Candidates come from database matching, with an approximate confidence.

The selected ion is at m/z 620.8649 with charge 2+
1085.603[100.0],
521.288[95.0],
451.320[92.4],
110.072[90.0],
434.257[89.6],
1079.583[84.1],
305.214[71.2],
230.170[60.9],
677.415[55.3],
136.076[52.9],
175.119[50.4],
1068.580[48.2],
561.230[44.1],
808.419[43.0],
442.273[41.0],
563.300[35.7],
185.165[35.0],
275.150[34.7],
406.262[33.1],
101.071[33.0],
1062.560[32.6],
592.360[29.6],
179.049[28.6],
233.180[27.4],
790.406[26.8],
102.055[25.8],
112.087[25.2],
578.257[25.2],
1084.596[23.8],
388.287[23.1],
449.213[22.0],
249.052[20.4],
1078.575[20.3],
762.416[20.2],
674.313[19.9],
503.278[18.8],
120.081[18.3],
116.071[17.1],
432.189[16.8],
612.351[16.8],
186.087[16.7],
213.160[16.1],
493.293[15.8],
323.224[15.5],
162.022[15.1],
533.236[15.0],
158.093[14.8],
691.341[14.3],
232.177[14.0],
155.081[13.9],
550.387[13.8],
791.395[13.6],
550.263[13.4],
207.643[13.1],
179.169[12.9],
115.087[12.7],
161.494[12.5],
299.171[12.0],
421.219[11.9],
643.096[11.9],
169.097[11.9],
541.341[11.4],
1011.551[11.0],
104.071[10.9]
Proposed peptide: RYEEIVK[TMTpro]
Conf.: strong, 95%
Other candidates: none in contention
Monoisotopic mass: 1239.7148 Da; Precursor mass error: +0.4 ppm; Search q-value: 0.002; Observed mass: 1239.715 Da; Residues whose order the peaks leave open: R1-E3
Explained peaks: y1 = 451.320 | whole tag = 305.214 | Imm-Y = 136.076 | b4-NH3 = 561.230 | b6 = 790.406 | Imm-E = 102.055 | Imm-R-NH3 = 112.087 | b4 = 578.257 | b3 = 449.213 | a6 = 762.416 | b5-NH3 = 674.313 | b3-NH3 = 432.189 | prec-NH3(2+) = 612.351 | b5 = 691.341 | y2 = 550.387 | a4 = 550.263 | a3 = 421.219

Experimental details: The sample comes from Homo sapiens. Experimental condition: strain: HEK293; material: cells; fraction: 2. The enzyme used for digestion was trypsin. Instrument: Q Exactive, HCD.